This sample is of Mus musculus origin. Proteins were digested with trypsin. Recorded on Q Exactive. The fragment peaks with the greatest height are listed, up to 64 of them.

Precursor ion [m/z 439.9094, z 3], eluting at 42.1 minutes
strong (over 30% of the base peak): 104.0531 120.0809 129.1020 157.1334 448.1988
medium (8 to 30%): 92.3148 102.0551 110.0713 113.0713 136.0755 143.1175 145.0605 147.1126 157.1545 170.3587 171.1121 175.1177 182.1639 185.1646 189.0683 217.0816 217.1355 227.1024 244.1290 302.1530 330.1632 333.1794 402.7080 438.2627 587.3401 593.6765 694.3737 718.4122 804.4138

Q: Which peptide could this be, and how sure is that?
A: LGMIVDKIDADK
Conf.: 0.99

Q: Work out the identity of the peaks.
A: 104.05 [immonium M], 129.10 [y1-H2O], 143.12 [a2], 147.11 [y1], 171.11 [b2], 244.13 [y2-H2O], 302.15 [b3], 333.18 [y3], 402.71 [y7++], 448.20 [y4], 804.41 [y7]

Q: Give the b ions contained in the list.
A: b2 and b3.

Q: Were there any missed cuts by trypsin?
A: 1, on the C-terminal side of K7.

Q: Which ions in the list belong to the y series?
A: y1, y3, y4 and y7.